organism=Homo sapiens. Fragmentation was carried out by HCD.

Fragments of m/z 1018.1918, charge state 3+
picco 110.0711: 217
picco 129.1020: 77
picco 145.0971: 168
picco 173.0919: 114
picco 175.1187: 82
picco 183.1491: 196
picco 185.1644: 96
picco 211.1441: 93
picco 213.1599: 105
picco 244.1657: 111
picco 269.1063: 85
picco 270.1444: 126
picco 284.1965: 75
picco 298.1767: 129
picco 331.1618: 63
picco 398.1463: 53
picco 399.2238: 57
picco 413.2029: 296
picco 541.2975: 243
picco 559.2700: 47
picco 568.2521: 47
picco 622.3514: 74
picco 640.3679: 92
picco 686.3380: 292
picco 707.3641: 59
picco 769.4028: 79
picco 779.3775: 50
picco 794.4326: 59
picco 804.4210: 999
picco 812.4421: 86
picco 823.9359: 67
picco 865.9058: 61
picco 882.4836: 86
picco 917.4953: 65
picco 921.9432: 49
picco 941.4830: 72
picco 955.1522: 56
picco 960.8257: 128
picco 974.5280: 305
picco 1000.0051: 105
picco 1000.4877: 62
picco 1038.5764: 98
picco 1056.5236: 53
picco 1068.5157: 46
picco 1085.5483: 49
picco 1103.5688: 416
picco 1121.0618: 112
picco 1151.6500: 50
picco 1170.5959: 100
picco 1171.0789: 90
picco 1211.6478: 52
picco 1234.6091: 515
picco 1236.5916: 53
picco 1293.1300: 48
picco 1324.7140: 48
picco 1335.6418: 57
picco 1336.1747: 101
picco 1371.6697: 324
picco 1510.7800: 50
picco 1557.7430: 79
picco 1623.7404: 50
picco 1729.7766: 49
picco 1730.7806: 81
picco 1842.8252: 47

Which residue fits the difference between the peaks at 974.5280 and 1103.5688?
That is a gap of 129.0408, so it matches glutamate (E) (residue mass 129.0426).

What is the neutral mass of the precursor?
Neutral mass = 3 × (m/z − 1.00728) = 3051.554 Da.

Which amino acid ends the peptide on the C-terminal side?
Arginine [R].

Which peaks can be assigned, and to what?
immonium H 110.0711 | a2 145.0971 | b2 173.0919 | y1 175.1187 | int. PL-CO 183.1491 | int. VI-CO 185.1644 | int. PL 211.1441 | int. VI 213.1599 | int. HM 269.1063 | b3 270.1444 | int. PLS 298.1767 | int. SDK 331.1618 | int. HME 398.1463 | int. VELG 399.2238 | int. PLSD 413.2029 | int. PLSDK 541.2975 | int. PLSDKV 640.3679 | y13++ 686.3380 | y7 707.3641 | y15++ 779.3775 | b8-H2O 794.4326 | y8 804.4210 | b8 812.4421 | y9 917.4953 | y18++ 921.9432 | b9 941.4830 | y28+++ 960.8257 | y10 974.5280 | y20++ 1000.0051 | y21++ 1056.5236 | b21++ 1068.5157 | y11-H2O 1085.5483 | y11 1103.5688 | y22++ 1121.0618 | y23++ 1170.5959 | y12 1234.6091 | y13 1371.6697 | y15 1557.7430

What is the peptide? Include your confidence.
#1 TAPLSDKVELGVIGDSVHMEGLPGSSTSIR (secure)